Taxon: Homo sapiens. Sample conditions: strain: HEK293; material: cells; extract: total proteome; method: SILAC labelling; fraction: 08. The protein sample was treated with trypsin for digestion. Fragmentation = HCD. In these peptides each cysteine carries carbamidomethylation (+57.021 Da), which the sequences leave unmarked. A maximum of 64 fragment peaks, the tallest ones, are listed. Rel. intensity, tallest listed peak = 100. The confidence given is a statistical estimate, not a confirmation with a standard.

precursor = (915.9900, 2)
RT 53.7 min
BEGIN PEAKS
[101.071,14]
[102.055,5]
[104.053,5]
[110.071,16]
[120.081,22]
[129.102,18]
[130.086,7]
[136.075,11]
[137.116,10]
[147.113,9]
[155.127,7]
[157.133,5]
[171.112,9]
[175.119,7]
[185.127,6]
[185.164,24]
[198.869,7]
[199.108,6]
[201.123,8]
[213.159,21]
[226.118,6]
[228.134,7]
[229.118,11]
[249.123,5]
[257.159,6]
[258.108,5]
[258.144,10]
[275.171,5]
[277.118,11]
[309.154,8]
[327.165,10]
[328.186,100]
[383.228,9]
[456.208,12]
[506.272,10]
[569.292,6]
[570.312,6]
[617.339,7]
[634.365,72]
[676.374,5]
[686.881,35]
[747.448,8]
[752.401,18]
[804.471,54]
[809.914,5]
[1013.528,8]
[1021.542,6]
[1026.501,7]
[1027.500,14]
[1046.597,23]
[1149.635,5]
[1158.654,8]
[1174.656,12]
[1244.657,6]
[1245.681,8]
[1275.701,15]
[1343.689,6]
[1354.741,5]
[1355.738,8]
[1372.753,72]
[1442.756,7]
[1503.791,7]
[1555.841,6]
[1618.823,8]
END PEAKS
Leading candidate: VLDMPTQELGLPAYRK
Certainty: 99%
Modifications: none
Precursor error: -3.0 ppm
Backbone bonds with an ion: 10 of 15
Measured neutral mass: 1829.965 Da
Peaks accounted for:
y1 +K: 147.113
y5: 634.365
y6 +L: 747.448
y7 +G: 804.471
y9 +EL: 1046.597
y10 +Q: 1174.656
y11 +T: 1275.701
y12 +P: 1372.753
y12^2: 686.881
y13 +M: 1503.791
y13^2: 752.401
y14 +D: 1618.823
y14^2: 809.914
b2 +VL: 213.159
b3 +D: 328.186
y1-18: 129.102
y1-17: 130.086
y5-17: 617.339
y12-18: 1354.741
y12-17: 1355.738
a2: 185.164
internal LG: 171.112
internal PT: 199.108
internal LD-28: 201.123
internal LD: 229.118
internal QE: 258.108
internal PTQ-18: 309.154
internal PTQ: 327.165
internal PTQE: 456.208
internal PTQEL: 569.292
Imm-Q: 101.071
Imm-E: 102.055
Imm-M: 104.053
Imm-Y: 136.075